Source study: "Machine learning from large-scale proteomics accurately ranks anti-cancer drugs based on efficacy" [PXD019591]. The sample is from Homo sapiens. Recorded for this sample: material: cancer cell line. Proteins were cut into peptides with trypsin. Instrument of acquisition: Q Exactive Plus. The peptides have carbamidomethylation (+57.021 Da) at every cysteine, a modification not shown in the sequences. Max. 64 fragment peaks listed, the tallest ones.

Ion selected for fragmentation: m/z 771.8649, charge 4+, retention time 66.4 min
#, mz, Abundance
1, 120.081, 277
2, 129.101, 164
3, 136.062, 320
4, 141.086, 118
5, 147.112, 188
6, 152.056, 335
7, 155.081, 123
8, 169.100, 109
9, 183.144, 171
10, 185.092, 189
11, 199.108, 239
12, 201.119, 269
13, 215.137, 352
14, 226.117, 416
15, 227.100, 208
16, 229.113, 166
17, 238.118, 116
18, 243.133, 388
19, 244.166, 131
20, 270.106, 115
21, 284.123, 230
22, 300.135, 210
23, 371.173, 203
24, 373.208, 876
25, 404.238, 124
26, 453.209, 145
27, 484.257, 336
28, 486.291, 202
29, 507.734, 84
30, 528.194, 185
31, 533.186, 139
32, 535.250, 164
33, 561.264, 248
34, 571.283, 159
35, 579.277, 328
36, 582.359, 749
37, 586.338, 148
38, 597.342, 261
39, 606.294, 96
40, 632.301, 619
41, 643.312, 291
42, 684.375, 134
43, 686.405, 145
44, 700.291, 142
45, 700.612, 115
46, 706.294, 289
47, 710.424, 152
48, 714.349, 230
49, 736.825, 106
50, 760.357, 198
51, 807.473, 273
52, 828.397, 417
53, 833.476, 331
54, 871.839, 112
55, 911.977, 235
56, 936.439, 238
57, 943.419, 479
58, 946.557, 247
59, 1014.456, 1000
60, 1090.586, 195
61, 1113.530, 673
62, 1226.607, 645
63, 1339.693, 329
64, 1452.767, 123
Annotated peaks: {"129.101": "y1-H2O", "147.112": "y1", "185.092": "b2-H2O", "300.135": "int. PMA", "371.173": "int. PMAA", "484.257": "int. PMAAL", "507.734": "y11^2", "579.277": "b6-H2O", "597.342": "int. PMAALI", "643.312": "y7", "714.349": "y8", "828.397": "y9", "911.977": "y19^2", "943.419": "y10", "1014.456": "y11", "1113.530": "y12", "1226.607": "y13", "1339.693": "y14", "1452.767": "y15"}
Rank 1: TTPPEAAQNGQS(+79.97)PMAALILVADNAGGSHASK
Match confidence: 45%
Close rivals: TT(+79.97)PPEAAQNGQSPMAALILVADNAGGSHASK (prob. 40%); T(+79.97)TPPEAAQNGQSPMAALILVADNAGGSHASK (prob. 5%)
The site of the modification is ambiguous.
From protein: Interferon regulatory factor 2-binding protein 2 (IRF2BP2, Q7Z5L9); Species: Homo sapiens; Observed mass: 3083.430 Da